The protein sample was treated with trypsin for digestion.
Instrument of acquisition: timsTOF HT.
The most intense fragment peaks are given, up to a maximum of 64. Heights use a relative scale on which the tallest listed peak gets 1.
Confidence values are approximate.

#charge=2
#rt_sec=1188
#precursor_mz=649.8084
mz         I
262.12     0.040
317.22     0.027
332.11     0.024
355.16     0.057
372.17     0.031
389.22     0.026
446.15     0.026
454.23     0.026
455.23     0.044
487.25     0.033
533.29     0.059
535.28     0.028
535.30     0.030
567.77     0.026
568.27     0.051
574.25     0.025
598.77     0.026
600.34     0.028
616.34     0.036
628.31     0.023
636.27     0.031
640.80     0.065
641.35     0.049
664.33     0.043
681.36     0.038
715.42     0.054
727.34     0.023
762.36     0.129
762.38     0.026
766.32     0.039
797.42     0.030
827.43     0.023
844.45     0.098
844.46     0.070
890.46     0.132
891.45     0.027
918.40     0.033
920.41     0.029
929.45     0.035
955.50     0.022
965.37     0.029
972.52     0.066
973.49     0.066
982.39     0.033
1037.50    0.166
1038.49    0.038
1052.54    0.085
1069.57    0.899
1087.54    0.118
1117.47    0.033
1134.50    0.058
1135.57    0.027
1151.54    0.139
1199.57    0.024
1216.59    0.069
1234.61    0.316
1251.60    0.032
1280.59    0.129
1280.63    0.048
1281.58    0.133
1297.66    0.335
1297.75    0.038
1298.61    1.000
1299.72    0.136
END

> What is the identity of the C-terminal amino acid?
That is lysine (K).

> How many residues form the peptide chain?
A total of 11 residues.

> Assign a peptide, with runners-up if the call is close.
FNM(ox)KNDTDLGK
Estimated probability: 0.99

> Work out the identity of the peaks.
[(317.22, "y(3)"), (533.29, "y(5)"), (762.36, "y(7)"), (890.46, "y(8)"), (1037.50, "y(9)"), (1151.54, "y(10)"), (262.12, "b(2)"), (766.32, "b(6)"), (982.39, "b(8)"), (973.49, "y(9)-CH4SO"), (1087.54, "y(10)-CH4SO"), (965.37, "b(8)-NH3"), (1134.50, "b(10)-H2O"), (640.80, "prec-H2O²⁺"), (1298.61, "prec")]